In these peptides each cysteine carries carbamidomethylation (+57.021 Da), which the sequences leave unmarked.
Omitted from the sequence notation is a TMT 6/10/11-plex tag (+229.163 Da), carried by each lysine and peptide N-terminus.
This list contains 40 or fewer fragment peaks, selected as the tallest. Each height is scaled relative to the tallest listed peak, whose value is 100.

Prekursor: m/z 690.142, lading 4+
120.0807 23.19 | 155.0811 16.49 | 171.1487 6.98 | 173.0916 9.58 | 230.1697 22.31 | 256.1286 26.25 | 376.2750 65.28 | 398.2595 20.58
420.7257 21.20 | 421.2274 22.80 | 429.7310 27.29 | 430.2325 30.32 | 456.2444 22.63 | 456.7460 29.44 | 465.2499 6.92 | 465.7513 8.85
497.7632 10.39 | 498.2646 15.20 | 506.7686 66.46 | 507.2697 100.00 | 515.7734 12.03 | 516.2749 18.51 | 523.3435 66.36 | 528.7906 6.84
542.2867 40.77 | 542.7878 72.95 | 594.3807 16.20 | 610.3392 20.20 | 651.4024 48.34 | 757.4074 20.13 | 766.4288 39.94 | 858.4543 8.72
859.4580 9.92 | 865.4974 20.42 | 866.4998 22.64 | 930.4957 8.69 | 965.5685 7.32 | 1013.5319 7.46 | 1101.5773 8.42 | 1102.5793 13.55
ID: LTEAVTGQDVTLAGLQGQLEQK, probability 60%; alternatively QASPSGTPTPEADTTLLKQK, probability 10%; alternatively something unlisted, probability 30%
The evidence is split between these peptides.
Measured neutral mass: 2756.539 Da
Ion assignments, assuming the first: 376.2750 [y1], 230.1697 [intact tag]

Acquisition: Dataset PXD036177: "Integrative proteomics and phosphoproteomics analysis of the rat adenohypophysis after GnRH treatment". Origin (species): Rattus norvegicus. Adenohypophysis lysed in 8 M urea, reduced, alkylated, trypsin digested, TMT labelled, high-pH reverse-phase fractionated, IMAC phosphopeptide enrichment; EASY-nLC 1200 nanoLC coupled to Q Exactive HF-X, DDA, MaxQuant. Experimental condition: material: adenohypophysis; multiplexed conditions: negative control and GnRH (gonadorelin) treated. Enzymatic digestion was performed using trypsin. Spectra were acquired by HCD fragmentation.